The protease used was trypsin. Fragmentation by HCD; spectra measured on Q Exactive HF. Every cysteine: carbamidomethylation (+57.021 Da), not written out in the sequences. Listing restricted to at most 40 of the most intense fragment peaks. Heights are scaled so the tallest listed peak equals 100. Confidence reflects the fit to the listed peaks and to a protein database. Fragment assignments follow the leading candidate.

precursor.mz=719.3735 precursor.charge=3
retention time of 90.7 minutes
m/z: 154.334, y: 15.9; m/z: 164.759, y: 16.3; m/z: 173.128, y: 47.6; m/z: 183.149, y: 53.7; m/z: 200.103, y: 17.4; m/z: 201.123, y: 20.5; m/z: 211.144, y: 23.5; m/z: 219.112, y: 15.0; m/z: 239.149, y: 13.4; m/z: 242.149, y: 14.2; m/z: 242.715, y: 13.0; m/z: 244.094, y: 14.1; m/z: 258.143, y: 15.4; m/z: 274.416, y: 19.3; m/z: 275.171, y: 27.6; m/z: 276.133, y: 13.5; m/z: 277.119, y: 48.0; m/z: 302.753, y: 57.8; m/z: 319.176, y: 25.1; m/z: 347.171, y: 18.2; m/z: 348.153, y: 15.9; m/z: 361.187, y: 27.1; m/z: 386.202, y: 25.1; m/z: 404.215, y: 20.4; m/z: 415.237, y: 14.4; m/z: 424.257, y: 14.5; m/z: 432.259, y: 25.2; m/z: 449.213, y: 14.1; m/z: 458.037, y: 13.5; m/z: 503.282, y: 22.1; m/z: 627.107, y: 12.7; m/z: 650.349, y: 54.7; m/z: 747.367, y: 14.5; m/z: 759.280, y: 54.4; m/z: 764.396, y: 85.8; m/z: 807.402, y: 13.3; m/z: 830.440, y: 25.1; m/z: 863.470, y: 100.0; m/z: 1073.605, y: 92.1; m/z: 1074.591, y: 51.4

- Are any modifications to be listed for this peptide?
  None to report.

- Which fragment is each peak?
  y2 +QK (275.171) | y3 +E (404.215) | y4 +V (503.282) | y5 +F (650.349) | y6 +N (764.396) | y7 +V (863.470) | y9 +PI (1073.605) | b3 +AGA (200.103) | b4 +F (347.171) | b8 (807.402) | y2-NH3 (258.143) | y3-H2O (386.202) | y6-NH3 (747.367) | a4 (319.176) | PI-CO internal (183.149) | PI internal (211.144) | AF internal (219.112) | GAF internal (276.133) | EF internal (277.119) | FAE internal (348.153) | VNF internal (361.187) | PIVN internal (424.257)

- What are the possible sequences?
  AGAFIFAEFEPIVNFVEQK
Confidence: 0.99

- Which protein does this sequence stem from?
  LD33138p (Mtx2, Q9VW58), residues 82 to 100.

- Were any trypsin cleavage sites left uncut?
  Missed sites: 0.